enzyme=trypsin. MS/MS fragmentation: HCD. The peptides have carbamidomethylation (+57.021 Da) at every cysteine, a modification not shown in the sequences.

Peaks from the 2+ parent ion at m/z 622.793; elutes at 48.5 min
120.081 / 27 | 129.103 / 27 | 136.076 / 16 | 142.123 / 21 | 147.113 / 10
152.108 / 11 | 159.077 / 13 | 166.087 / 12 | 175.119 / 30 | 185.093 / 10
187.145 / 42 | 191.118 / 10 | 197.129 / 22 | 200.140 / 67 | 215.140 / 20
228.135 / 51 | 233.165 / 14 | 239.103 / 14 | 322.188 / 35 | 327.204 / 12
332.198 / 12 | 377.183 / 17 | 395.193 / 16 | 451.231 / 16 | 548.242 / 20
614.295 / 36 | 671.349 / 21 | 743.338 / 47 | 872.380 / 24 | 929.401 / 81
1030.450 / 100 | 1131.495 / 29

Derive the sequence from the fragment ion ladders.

The precursor at m/z 622.793 with charge 2+ has a neutral mass of 1243.571 Da.

Beginning at water plus a proton (19.018), read the y ions from the C-terminus:
y1 175.119: +156.101 = R
y2 322.188: +147.069 = F
y3 451.231: +129.043 = a mass that would fit E
y4 614.295: +163.064 = Y
y5 743.338: +129.043 = E
y6 872.380: +129.042 = E
y7 929.401: +57.021 = G
y8 1030.450: +101.049 = T
y9 1131.495: +101.045 = T
Final y -> MH+: 113.08 = L/I

Together the steps give LTTGEEY(129.043 Da)FR, with each open stretch written as its mass. I and L are not distinguished.

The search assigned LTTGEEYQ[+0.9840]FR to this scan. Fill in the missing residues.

Q[+0.9840] accounts for the 129.043 gap (calc. 129.043).
Whole peptide: calculated 1243.572 Da, measured 1243.571.

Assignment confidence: 0.99
Labelled peaks: Imm-F = 120.081; Imm-Y = 136.076; internal-TG = 159.077; y1+ = 175.119; a2+ = 187.145; b2-H2O+ = 197.129; b2+ = 215.140; y2+ = 322.188; y3+ = 451.231; y4+ = 614.295; y5+ = 743.338; y6+ = 872.380; y7+ = 929.401; y8+ = 1030.450; y9+ = 1131.495